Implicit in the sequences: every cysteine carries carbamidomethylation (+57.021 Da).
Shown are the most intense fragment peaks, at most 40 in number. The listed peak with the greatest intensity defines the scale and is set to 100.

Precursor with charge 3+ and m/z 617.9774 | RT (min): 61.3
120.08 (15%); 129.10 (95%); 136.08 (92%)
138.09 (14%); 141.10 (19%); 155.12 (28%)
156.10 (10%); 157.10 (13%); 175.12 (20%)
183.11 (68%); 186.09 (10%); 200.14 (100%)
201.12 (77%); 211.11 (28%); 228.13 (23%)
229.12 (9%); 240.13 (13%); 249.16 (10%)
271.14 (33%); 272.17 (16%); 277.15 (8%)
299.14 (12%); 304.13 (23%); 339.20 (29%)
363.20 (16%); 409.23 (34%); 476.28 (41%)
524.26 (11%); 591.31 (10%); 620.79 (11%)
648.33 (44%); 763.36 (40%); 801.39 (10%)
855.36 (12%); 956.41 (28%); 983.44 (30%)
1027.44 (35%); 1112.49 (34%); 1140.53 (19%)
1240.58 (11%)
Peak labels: 175.12 [y1 +R], 363.20 [y3 +TS], 476.28 [y4 +L], 591.31 [y5 +D], 648.33 [y6 +G], 763.36 [y7 +N[+0.9840]], 983.44 [y9 +GY], 1112.49 [y10 +E], 1240.58 [y11 +K], 620.79 [y11^2], 229.12 [b2 +EV], 211.11 [b2-H2O], 201.12 [a2], 129.10 [int(VG-CO)], 157.10 [int(VG)], 200.14 [int(NL-CO)], 228.13 [int(NL)], 271.14 [int(GVN)], 136.08 [immonium Y]
Possible identities: {"EVGVNLKEGYN[+0.9840]GDLTSR": 0.65, "EVGVNLKEGYN[+0.9840]GDITSR": 0.35}
The I/L forms fit the peaks equally well.
Neutral mass: 1850.910 Da

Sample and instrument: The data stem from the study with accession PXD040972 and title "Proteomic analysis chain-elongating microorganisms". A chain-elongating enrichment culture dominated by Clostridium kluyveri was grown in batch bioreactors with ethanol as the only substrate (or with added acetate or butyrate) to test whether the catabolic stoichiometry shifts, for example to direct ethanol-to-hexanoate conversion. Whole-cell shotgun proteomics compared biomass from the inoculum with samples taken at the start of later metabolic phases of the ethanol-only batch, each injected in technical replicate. The sample: organism: Clostridium kluyveri-dominated enrichment culture; material: cell pellet; medium: mineral medium. Protein digestion was performed with trypsin. Data were collected with HCD fragmentation on Q Exactive.